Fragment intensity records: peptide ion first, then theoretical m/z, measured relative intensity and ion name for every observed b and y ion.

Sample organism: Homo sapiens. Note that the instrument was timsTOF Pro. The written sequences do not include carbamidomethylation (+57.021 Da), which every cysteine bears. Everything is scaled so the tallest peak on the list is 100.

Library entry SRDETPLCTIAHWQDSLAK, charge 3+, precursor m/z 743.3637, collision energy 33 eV
218.1499:88 y2
295.1324:57 b5 2+
331.2340:52 y3
359.1674:35 b3
418.2660:29 y4
480.2162:15 b8 2+
488.2100:37 b4
492.7485:40 y8 2+
528.2671:71 y9 2+
530.7401:65 b9 2+
533.2930:18 y5
584.8091:48 y10 2+
587.2820:39 b10 2+
589.2576:44 b5
622.8006:52 b11 2+
635.3329:41 y11 2+
661.3515:7 y6
691.3301:27 b12 2+
715.3483:86 y12 2+
784.3698:29 b13 2+
799.3945:100 b7
820.4167:8 y14 2+
847.4308:38 y7
848.3990:52 b14 2+
905.9125:35 b15 2+
949.4285:63 b16 2+
959.4251:16 b8
984.4897:29 y8
992.9753:41 y17 2+
1005.9705:29 b17 2+
1041.4891:69 b18 2+
1055.5269:30 y9
1060.4728:32 b9
1168.6110:7 y10
1173.5569:14 b10
1244.5940:37 b11
1381.6528:24 b12

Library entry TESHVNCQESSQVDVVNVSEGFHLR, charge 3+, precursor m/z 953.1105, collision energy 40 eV
423.2169:61 y7 2+
425.2619:37 y3
455.1885:38 b4
529.7725:40 y9 2+
543.2195:83 b9 2+
554.2569:75 b5
572.3303:26 y4
579.3067:58 y10 2+
586.7355:53 b10 2+
628.8409:33 y11 2+
629.3518:86 y5
630.2515:53 b11 2+
668.2998:52 b6
686.3544:8 y12 2+
694.2808:49 b12 2+
735.8886:64 y13 2+
743.8150:52 b13 2+
758.3944:33 y6
799.9179:37 y14 2+
801.3284:40 b14 2+
828.3305:43 b7
845.4265:72 y7
850.8627:100 b15 2+
886.9500:35 y16 2+
900.3969:49 b16 2+
944.4948:78 y8
956.3890:14 b8
957.4183:54 b17 2+
1006.9525:26 b18 2+
1050.4685:39 b19 2+
1058.5377:20 y9
1085.4316:8 b9
1114.9899:40 b20 2+
1152.5374:15 y20 2+
1157.6062:44 y10
1172.4636:18 b10
1256.6746:8 y11
1259.4957:17 b11
1285.5642:60 b23 2+
1371.7015:18 y12
1601.6497:7 b14

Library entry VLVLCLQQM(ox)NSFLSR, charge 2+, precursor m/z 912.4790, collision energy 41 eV
213.1598:50 b2
262.1510:53 y2
312.2282:100 b3
375.2350:65 y3
425.3122:49 b4
522.3035:24 y4
585.3429:87 b5
609.3355:10 y5
698.4269:50 b6
723.3784:69 y6
826.4855:27 b7
870.4138:49 y7
954.5441:47 b8
998.4724:49 y8
1101.5795:22 b9
1126.5310:43 y9
1239.6150:48 y10
1302.6544:11 b11
1399.6456:43 y11
1512.7297:25 y12

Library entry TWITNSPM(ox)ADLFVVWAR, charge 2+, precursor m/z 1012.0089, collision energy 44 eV
246.1561:63 y2
288.1343:68 b2
401.2183:97 b3
432.2354:100 y3
502.2660:52 b4
531.3038:90 y4
616.3090:22 b5
630.3722:38 y5
703.3409:47 b6
777.4406:63 y6
890.5247:27 y7
947.4291:57 b8
1005.5516:23 y8
1018.4662:40 b9
1076.5887:45 y9
1320.6769:19 y11
1492.7141:64 b13